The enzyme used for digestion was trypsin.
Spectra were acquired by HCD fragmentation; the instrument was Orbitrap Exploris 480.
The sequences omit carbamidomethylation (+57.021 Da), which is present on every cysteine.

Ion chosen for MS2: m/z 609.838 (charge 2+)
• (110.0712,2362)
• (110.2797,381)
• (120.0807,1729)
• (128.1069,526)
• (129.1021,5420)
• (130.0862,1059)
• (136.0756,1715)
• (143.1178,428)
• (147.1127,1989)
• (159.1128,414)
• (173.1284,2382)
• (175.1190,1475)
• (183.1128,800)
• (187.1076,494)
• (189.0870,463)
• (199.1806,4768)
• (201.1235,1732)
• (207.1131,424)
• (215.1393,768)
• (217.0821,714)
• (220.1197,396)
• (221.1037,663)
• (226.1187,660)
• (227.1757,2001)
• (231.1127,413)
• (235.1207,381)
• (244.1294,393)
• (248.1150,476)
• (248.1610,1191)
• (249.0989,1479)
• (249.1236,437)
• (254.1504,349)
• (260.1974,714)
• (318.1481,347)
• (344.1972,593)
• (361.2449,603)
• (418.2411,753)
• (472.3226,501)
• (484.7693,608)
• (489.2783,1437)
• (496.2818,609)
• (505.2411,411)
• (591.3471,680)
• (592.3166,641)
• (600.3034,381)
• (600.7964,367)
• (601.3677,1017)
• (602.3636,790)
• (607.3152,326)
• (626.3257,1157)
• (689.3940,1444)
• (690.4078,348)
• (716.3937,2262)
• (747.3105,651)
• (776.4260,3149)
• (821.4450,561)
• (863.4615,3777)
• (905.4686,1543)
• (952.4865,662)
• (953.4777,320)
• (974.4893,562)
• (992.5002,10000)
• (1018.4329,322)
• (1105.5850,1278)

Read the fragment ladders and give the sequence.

Precursor neutral mass is 1217.661 Da (m/z 609.838, charge state 2+).

Start at 19.018 (water plus a proton) and follow the y series from the C-terminus:
y1 175.1190: +156.1012 = R
y? 418.2411: +243.1221 = a gap, perhaps D + K, or R + S
y? 489.2783: +71.0372 = A
y? 602.3636: +113.0853 = L/I
y? 689.3940: +87.0304 = S
y? 776.4260: +87.0320 = S
y? 905.4686: +129.0426 = E
y? 992.5002: +87.0316 = S
y? 1105.5850: +113.0848 = L/I
MH+ - last y ion: 113.08 = L/I

The steps fix LLSESSLA[gap 243.1221]R, where a mass stands for residues that they leave open. I and L are not distinguished.

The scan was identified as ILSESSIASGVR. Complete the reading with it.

The gap of 243.1221 is SGV, calculated 243.122.
Peptide mass: 1217.662 Da (calculated).

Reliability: 99%
Peak annotations:
y10	992.5002
a2	199.1806
y8	776.4260
b2	227.1757
y9	905.4686
y1	175.1190
y7	689.3940
y5	489.2783
y11	1105.5850
y6	602.3636
y4	418.2411
internal SGV-H2O	226.1187
y10-H2O	974.4893
internal SGV	244.1294